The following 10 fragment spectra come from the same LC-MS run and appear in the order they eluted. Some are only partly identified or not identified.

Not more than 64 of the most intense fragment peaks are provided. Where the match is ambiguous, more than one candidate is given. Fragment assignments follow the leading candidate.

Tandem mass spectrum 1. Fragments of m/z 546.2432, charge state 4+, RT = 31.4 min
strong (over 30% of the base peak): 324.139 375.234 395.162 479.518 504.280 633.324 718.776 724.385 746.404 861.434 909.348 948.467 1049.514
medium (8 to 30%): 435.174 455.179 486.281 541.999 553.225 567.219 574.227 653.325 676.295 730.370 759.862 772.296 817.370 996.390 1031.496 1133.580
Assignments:
y3 +ISR 375.234
y4 +E 504.280
y5 +E 633.324
y6 +L 746.404
y7 +D 861.434
y8 +S 948.467
y9 +T 1049.514
b4 395.162
b8 909.348
b8++ 455.179
b9 +S 996.390
b10++ +H 567.219
b13++ +TSD 718.776
b13+++ 479.518
y9-H2O 1031.496
Best candidate: HADAHDFDSHTSDLEEISR - 0.99
Mass error: +3.6 ppm; Bonds covered: 10 of 18; Precursor neutral mass: 2180.944 Da

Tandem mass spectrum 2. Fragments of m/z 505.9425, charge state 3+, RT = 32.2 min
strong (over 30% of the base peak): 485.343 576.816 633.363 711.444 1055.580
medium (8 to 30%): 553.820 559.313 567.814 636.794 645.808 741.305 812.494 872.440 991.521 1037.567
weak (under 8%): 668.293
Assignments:
y4 485.343
y6 +PE 711.444
y7 +T 812.494
y9 +S(+27.99)Q 1055.580
y10++ +P 576.816
y11++ +L 633.363
y9-H2O 1037.567
y10-H2O++ 567.814
internal-PS(+27.99)QTPE 668.293
Best candidate: SYLPS(+27.99)QTPEPLKK - 0.85
Mass error: +5.0 ppm; Bonds covered: 6 of 12; Precursor neutral mass: 1514.806 Da

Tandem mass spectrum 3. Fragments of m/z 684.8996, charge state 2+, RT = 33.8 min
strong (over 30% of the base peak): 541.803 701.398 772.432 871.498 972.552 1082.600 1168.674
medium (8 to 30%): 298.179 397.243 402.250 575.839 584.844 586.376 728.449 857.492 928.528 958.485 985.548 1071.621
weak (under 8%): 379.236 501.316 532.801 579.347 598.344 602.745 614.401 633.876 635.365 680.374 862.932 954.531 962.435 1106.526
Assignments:
y5 586.376
y6 +N(+0.98) 701.398
y7 +A 772.432
y8 +V 871.498
y9 +T 972.552
y10 +V 1071.621
y11 +P 1168.674
y11++ 584.844
y12++ +T 635.365
b3 +VTP 298.179
b4 +V 397.243
y9-H2O 954.531
y11-H2O++ 575.839
b4-H2O 379.236
b6-H2O 579.347
Best candidate: VTPVTVAN(+0.98)GQIIR - 0.99
Mass error: +5.4 ppm; Bonds covered: 8 of 12; Precursor neutral mass: 1367.785 Da

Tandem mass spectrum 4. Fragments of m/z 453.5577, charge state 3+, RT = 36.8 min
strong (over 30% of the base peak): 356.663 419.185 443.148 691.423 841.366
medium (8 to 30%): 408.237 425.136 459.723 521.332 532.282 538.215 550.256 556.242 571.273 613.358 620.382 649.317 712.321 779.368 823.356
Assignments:
y3 +D(+23.96)ER 443.148
y6 +GVI 712.321
y6++ 356.663
y7 +E 841.366
y3-H2O 425.136
y4-H2O 538.215
y7-H2O 823.356
y9-H2O++ 550.256
Best candidate: LQYLEGVIDER with an aluminium ion in place of three protons (+23.958 Da); the site is not settled - 0.40
Precursor neutral mass: 1357.651 Da

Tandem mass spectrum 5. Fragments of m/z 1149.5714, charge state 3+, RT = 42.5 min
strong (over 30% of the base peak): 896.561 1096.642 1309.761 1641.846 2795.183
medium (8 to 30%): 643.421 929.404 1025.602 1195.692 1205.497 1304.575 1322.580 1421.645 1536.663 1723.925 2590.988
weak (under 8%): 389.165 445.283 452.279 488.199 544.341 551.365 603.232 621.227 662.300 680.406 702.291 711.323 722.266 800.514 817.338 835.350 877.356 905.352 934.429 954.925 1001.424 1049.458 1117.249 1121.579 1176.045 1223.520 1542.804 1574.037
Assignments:
y5 445.283
y6 +V 544.341
y7 +V 643.421
y10 +PGV 896.561
y11 +E 1025.602
y12 +A 1096.642
y13 +V 1195.692
y14 +N 1309.761
y18 1723.925
b8 835.350
b9 +V 934.429
b10 +D 1049.458
b12 +SS 1223.520
b13 +V 1322.580
b14 +V 1421.645
b15 +D 1536.663
b8-H2O 817.338
b12-H2O 1205.497
b13-H2O 1304.575
internal-VDSS 389.165
Best candidate: LVSEGDSM(+15.99)VDSSVVDSVDADINVAEPGVVVVGAAK selected as M+1 - 0.90
Bonds covered: 16 of 34; Precursor neutral mass: 3445.692 Da (M+1 peak)

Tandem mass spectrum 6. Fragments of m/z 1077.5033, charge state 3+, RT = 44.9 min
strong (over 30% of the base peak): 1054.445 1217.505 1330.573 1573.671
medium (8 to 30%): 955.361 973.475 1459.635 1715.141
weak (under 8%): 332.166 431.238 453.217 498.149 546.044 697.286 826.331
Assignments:
y3 +YDR 453.217
y5 +ED 697.286
y6 +E 826.331
y7 +E 955.361
y8 +V 1054.445
y9 +Y 1217.505
y10 +I 1330.573
y11 +E 1459.635
y12 +N 1573.671
b3 +M(+15.99)IA 332.166
b4 +V 431.238
b9 973.475
Best candidate: M(+15.99)IAVQSNNVSAVNEALNEIYVEEEDYDR - 0.90
Mass error: +4.9 ppm; Bonds covered: 12 of 27; Precursor neutral mass: 3229.488 Da

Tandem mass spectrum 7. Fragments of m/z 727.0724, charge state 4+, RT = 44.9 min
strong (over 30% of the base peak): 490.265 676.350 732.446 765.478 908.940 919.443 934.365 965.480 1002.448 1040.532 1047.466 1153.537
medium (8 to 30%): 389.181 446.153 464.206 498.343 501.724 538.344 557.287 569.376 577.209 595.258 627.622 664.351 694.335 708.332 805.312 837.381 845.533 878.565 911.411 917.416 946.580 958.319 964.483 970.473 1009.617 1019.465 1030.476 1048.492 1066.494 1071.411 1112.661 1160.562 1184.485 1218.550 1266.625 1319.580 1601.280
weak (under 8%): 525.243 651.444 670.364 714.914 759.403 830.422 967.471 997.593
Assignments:
y4 490.265
y5 +W 676.350
y7 +GW 919.443
y9 +LQ 1160.562
b6 805.312
b7 +E(+23.96) 958.319
b8 +L 1071.411
b9 +I 1184.485
y8-NH3 1030.476
y15-H2O++ 908.940
y16-H2O++ 965.480
Best candidate: HYYPDEELITSDEELQGWWSEVR with an aluminium ion in place of three protons (+23.958 Da); the site is not settled - 0.40
Precursor neutral mass: 2904.260 Da

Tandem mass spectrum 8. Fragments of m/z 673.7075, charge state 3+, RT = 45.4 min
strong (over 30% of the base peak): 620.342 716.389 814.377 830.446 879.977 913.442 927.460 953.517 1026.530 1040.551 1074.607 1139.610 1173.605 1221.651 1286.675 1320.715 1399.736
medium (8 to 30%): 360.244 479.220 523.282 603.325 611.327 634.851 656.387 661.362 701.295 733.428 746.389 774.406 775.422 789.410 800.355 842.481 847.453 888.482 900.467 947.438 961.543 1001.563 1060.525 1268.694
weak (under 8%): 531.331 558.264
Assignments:
y4 523.282
y5 +P 620.342
y6 +L 733.428
y9 +DLL 1074.607
y10 +H(+57.02) 1268.694
y10++ 634.851
y11++ +Y 716.389
y15++ 953.517
b8 1060.525
b9 +L 1173.605
b10 +L 1286.675
b11 +L 1399.736
b13++ +PY 830.446
b14++ +V 879.977
y5-NH3 603.325
b7-H2O 927.460
Best candidate: LFVLDYH(+57.02)DLLLPYVNK - 0.75
Precursor neutral mass: 2018.101 Da

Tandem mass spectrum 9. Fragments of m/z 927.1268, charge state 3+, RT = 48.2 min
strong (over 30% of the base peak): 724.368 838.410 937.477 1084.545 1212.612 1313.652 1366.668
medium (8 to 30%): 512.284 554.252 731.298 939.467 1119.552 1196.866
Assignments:
y4 554.252
y6 +GL 724.368
y7 +N 838.410
y8 +V 937.477
y9 +F 1084.545
y10 +Q 1212.612
y11 +T 1313.652
Best candidate: LLSSSFPNM(+15.99)TAAEVTQFVNGLYESR selected as M+2 - 0.80; or LLSSSFP(+15.99)NMTAAEVTQFVNGLYESR selected as M+2 - 0.10
Localization is not certain.
Precursor neutral mass: 2778.359 Da (M+2 peak)

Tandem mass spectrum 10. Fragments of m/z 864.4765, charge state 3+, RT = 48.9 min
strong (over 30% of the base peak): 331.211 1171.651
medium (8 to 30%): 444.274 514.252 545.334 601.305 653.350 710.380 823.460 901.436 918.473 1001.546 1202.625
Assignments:
y4 444.274
y5 +T 545.334
y9 1001.546
y11 +GI 1171.651
b9 918.473
b9-NH3 901.436
b12-NH3 1202.625
Best candidate: TLGFQQATATSISLGIDDLLTIPSK selected as M+1 - 0.60
Precursor neutral mass: 2590.408 Da (M+1 peak)

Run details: The sample is from Arabidopsis thaliana. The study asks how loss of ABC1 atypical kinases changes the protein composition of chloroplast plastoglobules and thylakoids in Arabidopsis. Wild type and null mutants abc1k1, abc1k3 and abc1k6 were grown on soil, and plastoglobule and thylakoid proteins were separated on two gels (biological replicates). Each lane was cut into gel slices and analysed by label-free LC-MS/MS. Sample conditions: strain: Col-0; time: 2.5 weeks growth; medium: soil, 16 hour photoperiod. Digestion enzyme: trypsin. MS used: Q Exactive.